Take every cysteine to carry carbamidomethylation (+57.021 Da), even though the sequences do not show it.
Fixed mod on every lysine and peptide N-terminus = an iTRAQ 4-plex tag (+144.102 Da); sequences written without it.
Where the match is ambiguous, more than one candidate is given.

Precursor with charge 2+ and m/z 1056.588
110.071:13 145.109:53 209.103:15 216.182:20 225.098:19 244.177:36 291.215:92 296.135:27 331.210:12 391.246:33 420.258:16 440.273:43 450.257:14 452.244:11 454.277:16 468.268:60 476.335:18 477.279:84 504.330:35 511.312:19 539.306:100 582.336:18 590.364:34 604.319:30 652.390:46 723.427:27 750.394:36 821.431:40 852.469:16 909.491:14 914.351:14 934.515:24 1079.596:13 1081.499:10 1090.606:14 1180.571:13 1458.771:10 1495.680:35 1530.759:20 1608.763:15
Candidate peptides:
1. VSHALAEGLGVIACIGEK (99%)
Formula: C87[13C]6H158N24[15N]2O27S; Calculated monoisotopic mass: 2111.1652 Da; Matched intensity: 76%; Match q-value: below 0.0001; Protein match: Triosephosphate isomerase (Tpi1, P17751); Species: Mus musculus; Observed mass: 2111.161 Da; Order not fixed by the main ion series: none
Annotation: 110.07 [H immonium], 145.11 [intact tag], 209.10 [internal HA], 216.18 [a1], 225.10 [internal SH], 244.18 [b1], 291.22 [y1], 296.14 [internal SHA], 331.21 [b2], 420.26 [y2], 440.27 [a3], 450.26 [b3-H2O], 468.27 [b3], 477.28 [y3], 511.31 [a4], 539.31 [b4], 590.36 [y4], 652.39 [b5], 723.43 [b6], 750.39 [y5], 821.43 [y6], 852.47 [b7], 909.49 [b8], 934.52 [y7], 1079.60 [b10], 1090.61 [y9]

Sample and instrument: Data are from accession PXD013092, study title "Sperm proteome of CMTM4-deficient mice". Organism(s): Mus musculus. Sample conditions: material: sperm; itraq mix: Cmtm4 knockout and wild type. Proteins were digested with trypsin. For these measurements the instrument was Q Exactive.